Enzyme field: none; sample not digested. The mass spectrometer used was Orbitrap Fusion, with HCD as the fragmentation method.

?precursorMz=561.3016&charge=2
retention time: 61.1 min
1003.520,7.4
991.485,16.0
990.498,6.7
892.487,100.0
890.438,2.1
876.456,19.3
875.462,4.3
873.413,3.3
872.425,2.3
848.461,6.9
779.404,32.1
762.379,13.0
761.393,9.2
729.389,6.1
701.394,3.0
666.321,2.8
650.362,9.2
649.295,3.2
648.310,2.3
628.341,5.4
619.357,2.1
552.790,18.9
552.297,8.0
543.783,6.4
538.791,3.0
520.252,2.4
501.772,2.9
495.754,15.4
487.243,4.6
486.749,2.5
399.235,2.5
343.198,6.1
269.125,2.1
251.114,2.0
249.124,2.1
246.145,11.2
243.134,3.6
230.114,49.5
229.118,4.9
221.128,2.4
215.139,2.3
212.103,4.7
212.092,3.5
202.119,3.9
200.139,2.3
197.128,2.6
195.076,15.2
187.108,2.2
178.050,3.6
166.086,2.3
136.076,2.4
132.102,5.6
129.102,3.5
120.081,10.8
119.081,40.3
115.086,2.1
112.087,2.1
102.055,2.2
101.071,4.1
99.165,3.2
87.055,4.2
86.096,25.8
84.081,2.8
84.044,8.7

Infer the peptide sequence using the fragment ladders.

Precursor (2+) at m/z 561.3016: neutral mass 1120.589 Da.

y ladder, starting at 19.018 for water plus a proton, read from the C-terminus:
y1 132.102: +113.084 = L/I
y2 246.145: +114.043 = N
y? 650.362: +404.217 = a gap that this step does not resolve
y? 779.404: +129.042 = E
y? 892.487: +113.083 = L/I
How far from the last y ion to MH+? 229.11 = a gap that fits Q + T (order open)

b ions read from the N-terminal end; the starting point is a proton (1.007):
b2 230.114: +229.107 = a gap that fits Q + T (order open)
b3 343.198: +113.084 = L/I
b5 628.341: +285.143 = a gap that fits E + R, or V + W (order open)
b6 729.389: +101.048 = T
b7 876.456: +147.067 = F
b8 990.498: +114.042 = N
Last b ion to MH+ minus water: 113.09 = L/I

The complement of y 650.362 lies 156.10 from b 628.341: R

That gives [gap 229.107]LERTFNL; these steps do not settle the rest. L stands for leucine or isoleucine, which have the same mass.

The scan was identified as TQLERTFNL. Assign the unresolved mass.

229.107: TQ, 229.106 by calculation
Whole peptide: calculated 1120.588 Da, measured 1120.589.

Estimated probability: 99%
Peak labels: 132.102 (y1), 246.145 (y2), 650.362 (y5), 779.404 (y6), 892.487 (y7), 230.114 (b2), 343.198 (b3), 628.341 (b5), 729.389 (b6), 876.456 (b7), 990.498 (b8), 495.754 (b8^2+), 229.118 (y2-NH3), 761.393 (y6-H2O), 762.379 (y6-NH3), 875.462 (y7-NH3), 1003.520 (y8-NH3), 501.772 (y8-H2O^2+), 212.103 (b2-H2O), 486.749 (b8-H2O^2+), 487.243 (b8-NH3^2+), 202.119 (a2), 701.394 (a6), 848.461 (a7), 552.297 (parent-H2O^2+), 552.790 (parent-NH3^2+), 215.139 (LE-CO internal), 221.128 (TF-CO internal), 243.134 (LE internal), 249.124 (TF internal), 399.235 (LER internal), 84.044 (imm E-H2O), 86.096 (imm L/I), 87.055 (imm N), 101.071 (imm Q), 102.055 (imm E), 112.087 (imm R-NH3), 120.081 (imm F)